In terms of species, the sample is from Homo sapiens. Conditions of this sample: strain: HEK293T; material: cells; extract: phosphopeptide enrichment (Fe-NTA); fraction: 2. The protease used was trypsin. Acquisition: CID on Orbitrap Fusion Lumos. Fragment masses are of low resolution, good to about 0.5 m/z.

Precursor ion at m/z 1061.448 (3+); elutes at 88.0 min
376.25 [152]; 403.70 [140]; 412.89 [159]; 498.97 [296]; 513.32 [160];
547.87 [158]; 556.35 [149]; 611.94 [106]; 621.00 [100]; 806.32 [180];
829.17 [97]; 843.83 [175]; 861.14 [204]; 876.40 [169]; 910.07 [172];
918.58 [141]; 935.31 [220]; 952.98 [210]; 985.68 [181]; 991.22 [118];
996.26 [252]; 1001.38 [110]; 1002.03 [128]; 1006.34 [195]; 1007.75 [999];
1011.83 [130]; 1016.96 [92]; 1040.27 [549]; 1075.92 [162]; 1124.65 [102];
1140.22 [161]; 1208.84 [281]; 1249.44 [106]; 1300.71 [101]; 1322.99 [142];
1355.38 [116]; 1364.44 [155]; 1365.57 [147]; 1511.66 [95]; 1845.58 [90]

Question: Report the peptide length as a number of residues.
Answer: A total of 26 residues.

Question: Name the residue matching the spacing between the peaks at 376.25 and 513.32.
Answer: For a gap of 137.07, the match is histidine (H), with residue mass 137.06.

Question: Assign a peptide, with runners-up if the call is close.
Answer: [Acetyl]-ADVLDLHEAGGEDFAM[Oxidation]DEDGDES[Phospho]IHK[TMT6plex]
Est. probability: 99%
Alternative assignments: -

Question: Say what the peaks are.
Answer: 376.25 = y1, 513.32 = y2, 547.87 = y7²⁺, 910.07 = y13²⁺, 1124.65 = y18²⁺, 876.40 = y21³⁺, 985.68 = y24³⁺, 806.32 = b7, 403.70 = b7²⁺, 935.31 = b8, 1006.34 = b9, 1249.44 = b12, 1364.44 = b13, 1511.66 = b14, 412.89 = y5-H3PO4²⁺, 996.26 = y7-H3PO4, 498.97 = y7-H3PO4²⁺, 621.00 = y9-H3PO4²⁺, 861.14 = y13-H3PO4²⁺, 918.58 = y14-H3PO4²⁺, 1040.27 = y17-H3PO4²⁺, 1140.22 = y19-H3PO4²⁺, 556.35 = b5 or y8-H3PO4²⁺, 1355.38 = b25-H3PO4²⁺ or y10-H3PO4, 1365.57 = b13 iso1

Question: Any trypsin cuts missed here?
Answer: Missed cleavages: none.

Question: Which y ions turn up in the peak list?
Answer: y1, y2, y7, y13, y18, y21 and y24.

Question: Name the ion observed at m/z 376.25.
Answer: The peak at m/z 376.25 belongs to y1, i.e. the last residue (K), charge 1+.